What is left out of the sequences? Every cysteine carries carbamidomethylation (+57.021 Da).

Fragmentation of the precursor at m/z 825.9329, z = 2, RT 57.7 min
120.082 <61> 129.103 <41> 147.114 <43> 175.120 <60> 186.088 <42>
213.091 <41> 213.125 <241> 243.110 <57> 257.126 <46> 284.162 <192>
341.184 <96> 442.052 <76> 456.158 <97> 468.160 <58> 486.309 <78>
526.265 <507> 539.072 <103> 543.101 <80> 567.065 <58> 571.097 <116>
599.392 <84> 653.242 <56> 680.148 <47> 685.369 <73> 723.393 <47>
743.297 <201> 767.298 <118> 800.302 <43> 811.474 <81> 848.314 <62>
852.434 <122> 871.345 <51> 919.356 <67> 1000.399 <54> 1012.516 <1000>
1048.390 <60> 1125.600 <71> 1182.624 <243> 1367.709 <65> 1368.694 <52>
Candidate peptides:
1) (+42.01)-VAAGQGLPTESLFYR, probability 99%
Modified residues: acetylation on the N-terminus
Cleavages seen: 8 of 14
Stretches of unproven order: V1-A2, P8-E10, S11-Y14
Interpreted peaks:
175.120  y(1)
685.369  y(5)
1012.516  y(8)
1125.600  y(9)
1182.624  y(10)
1367.709  y(12)
213.125  b(2)
284.162  b(3)
341.184  b(4)
526.265  b(6)
186.088  internal-GQ
243.110  internal-GQG
257.126  internal-AGQ
120.082  imm(F)

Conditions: The sample is from Homo sapiens. Enzyme: trypsin. Fragmentation mode: HCD.